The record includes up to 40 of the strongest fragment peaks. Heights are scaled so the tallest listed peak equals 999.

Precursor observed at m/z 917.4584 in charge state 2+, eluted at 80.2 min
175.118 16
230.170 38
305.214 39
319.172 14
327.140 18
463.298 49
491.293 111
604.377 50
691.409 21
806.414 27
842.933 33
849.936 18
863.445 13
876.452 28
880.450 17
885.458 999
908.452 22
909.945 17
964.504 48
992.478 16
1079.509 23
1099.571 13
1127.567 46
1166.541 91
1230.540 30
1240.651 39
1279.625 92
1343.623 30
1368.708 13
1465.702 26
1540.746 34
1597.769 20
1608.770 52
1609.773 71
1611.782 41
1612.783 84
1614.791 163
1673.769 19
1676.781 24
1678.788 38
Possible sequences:
1) (tmtpro)-WISSGEYIQM(ox)SGR [almost certain]
Calculated mass: 1832.9052 Da
Error: -1.6 ppm
Cleavages seen: 9 of 12
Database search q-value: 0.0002
Protein: Exosome RNA helicase MTR4 (MTREX, P42285)
Measured neutral mass: 1832.902 Da
Identified fragments:
175.118 y1
319.172 y3
1230.540 y11
1343.623 y12
491.293 b1
604.377 b2
691.409 b3
964.504 b6
1127.567 b7
1240.651 b8
1368.708 b9
806.414 y7-CH4SO
992.478 y9-CH4SO
1079.509 y10-CH4SO
1166.541 y11-CH4SO
1279.625 y12-CH4SO
463.298 a1
1099.571 a7
885.458 precursor-CH4SO++
908.452 precursor-H2O++
305.214 tag ion

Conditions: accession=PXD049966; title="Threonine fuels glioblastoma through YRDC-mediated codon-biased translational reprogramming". The sample was obtained from Homo sapiens. Sample details: strain: GSC456; material: glioblastoma stem cells; health: glioblastoma; fraction: 04. enzyme=trypsin. The instrument in this experiment was Orbitrap Fusion Lumos; ions were fragmented by HCD.